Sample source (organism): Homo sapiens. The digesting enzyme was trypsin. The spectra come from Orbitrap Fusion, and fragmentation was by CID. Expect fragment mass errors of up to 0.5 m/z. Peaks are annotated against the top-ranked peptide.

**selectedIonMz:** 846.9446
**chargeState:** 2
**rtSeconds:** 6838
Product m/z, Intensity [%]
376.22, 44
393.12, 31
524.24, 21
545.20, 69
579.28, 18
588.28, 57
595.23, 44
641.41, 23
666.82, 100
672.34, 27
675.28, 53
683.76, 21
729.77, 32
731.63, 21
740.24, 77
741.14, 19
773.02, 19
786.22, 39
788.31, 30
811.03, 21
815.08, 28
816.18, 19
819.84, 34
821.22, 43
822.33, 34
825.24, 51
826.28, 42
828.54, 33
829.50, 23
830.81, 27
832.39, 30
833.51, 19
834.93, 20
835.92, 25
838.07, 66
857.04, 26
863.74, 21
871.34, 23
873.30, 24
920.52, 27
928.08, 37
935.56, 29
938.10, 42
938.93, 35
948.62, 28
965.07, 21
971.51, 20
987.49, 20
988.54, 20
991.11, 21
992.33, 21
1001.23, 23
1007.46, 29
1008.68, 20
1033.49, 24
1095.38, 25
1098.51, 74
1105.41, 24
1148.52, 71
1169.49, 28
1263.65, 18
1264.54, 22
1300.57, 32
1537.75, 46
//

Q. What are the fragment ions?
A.
1098.51 y9+
1148.52 b8+
545.20 y4+
838.07 precursor-H2O++
595.23 b3+
821.22 b5+
1300.57 y11+
393.12 b1+
1169.49 y10+
920.52 b6+
1033.49 b7+
524.24 b2+

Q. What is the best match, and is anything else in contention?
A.
1. [+229.1629]-YMAPEVLDEQIR [99%]

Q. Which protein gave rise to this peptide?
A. Activin receptor type-1-like (ACVRL1, P37023), residues 375 to 386.

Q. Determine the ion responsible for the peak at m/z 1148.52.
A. The signal at m/z 1148.52 is annotated b8+: the first 8 residues (YMAPEVLD), charge 1+.

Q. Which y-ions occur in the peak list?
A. y4, y9, y10 and y11.